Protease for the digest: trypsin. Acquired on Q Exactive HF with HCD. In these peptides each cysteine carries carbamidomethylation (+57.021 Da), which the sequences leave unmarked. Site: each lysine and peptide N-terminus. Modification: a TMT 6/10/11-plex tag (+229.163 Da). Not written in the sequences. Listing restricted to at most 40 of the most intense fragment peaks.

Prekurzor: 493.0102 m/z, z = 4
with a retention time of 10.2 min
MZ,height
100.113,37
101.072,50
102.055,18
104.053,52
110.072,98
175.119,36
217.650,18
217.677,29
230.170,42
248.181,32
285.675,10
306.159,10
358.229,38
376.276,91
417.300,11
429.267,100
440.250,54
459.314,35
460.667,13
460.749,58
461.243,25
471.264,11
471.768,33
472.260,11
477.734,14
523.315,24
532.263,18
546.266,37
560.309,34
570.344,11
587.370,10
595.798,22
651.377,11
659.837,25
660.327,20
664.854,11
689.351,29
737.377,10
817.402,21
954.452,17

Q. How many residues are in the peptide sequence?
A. Residues: 12.

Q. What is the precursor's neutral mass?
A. It is 1968.012 Da, since (m/z − 1.00728) × 4 gives that value.

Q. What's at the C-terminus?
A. Lysine, written K.

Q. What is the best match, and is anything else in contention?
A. QAMEQHHVQQM[Oxidation]K, high

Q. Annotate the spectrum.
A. 101.072 = imm(Q), 102.055 = imm(E), 104.053 = imm(M), 110.072 = imm(H), 230.170 = intact tag, 358.229 = b1, 376.276 = y1, 429.267 = b2, 459.314 = y2-CH4SO, 477.734 = b6^2+, 523.315 = y2, 546.266 = b7^2+, 560.309 = b3, 587.370 = y3-CH4SO, 595.798 = b8^2+, 651.377 = y3, 659.837 = b9^2+, 689.351 = b4, 817.402 = b5, 954.452 = b6

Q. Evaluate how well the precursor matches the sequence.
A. The theoretical value, m/z 493.0092, yields a relative error of +2.1 ppm.

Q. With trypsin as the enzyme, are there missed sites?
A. None were missed.

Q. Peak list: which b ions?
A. b1, b2, b3, b4, b5, b6, b7, b8 and b9.

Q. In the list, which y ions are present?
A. y1, y2 and y3.